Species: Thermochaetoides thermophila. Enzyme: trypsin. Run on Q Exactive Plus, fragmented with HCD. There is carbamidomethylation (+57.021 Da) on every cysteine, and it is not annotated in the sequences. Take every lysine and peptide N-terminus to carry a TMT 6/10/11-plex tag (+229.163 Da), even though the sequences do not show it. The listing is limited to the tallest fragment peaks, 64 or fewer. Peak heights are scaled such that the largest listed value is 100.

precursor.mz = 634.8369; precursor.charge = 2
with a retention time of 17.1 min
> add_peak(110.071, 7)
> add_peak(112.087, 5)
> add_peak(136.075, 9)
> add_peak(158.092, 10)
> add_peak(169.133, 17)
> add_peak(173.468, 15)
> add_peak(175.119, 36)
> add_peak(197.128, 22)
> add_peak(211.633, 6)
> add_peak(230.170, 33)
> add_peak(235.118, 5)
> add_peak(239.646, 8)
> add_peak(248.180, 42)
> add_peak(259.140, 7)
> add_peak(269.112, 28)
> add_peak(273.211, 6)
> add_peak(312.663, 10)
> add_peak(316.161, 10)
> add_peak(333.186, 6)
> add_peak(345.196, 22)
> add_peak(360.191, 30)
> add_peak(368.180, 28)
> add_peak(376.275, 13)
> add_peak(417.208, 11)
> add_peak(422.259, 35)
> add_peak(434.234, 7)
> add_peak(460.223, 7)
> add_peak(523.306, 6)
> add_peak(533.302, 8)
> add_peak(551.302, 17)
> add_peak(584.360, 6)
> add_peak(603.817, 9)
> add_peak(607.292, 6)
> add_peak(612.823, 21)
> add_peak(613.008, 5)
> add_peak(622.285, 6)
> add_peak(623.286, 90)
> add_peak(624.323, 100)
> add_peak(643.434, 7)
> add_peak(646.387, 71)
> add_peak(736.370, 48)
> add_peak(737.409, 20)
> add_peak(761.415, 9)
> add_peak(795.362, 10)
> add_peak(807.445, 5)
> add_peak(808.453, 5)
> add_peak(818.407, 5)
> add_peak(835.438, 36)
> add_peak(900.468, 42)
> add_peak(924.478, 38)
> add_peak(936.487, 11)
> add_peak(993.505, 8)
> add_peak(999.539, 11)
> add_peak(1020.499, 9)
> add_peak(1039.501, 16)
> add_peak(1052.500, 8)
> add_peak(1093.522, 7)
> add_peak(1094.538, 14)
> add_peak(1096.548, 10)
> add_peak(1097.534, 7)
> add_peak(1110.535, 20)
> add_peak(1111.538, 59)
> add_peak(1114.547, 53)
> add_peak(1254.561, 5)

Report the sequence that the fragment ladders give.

Precursor m/z = 634.8369, charge = 2+, neutral mass = 1267.659 Da.

y series, read from the C-terminus, starting from water plus a proton (19.018):
y1 175.119: +156.101 = R
y3 333.186: +158.067 = maybe A + S, or G + T; order not shown
y4 434.234: +101.048 = T
y5 533.302: +99.068 = V
y6 646.387: +113.085 = L/I
y7 761.415: +115.028 = D
y8 924.478: +163.063 = Y
From: last y ion; to: whole peptide (MH+); difference: 344.19 = D with the terminal +229.16

We read the b series from the N-terminus, starting from a proton (1.007):
b1 345.196: +344.189 = D with the terminal +229.16
b3 623.286: +278.090 = maybe D + Y, or F + M, or M + M(+15.99); order not shown
b4 736.370: +113.084 = L/I
b5 835.438: +99.068 = V
b6 936.487: +101.049 = T
b7 993.505: +57.018 = G
From the end of the b ladder to the whole peptide (MH+, less water): 257.15 = maybe R + T; order not shown

The complement of y 175.119 lies 101.05 from b 993.505: T

Calculated mass 1267.661 Da; matched peptide DYDIVTGTR. Caveat: nothing in these steps tells L from I.

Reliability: 99%
Assignments: {"immonium R-NH3": 112.09, "immonium Y": 136.08, "y1-NH3": 158.09, "y1": 175.12, "whole tag": 230.17, "y2-NH3": 259.14, "y3-NH3": 316.16, "y3": 333.19, "b1": 345.20, "y4-NH3": 417.21, "y4": 434.23, "y5": 533.30, "b3": 623.29, "y6": 646.39, "b4": 736.37, "y7": 761.42, "a5": 807.45, "a5 M+1": 808.45, "b5": 835.44, "y8": 924.48, "b6": 936.49, "b7": 993.51}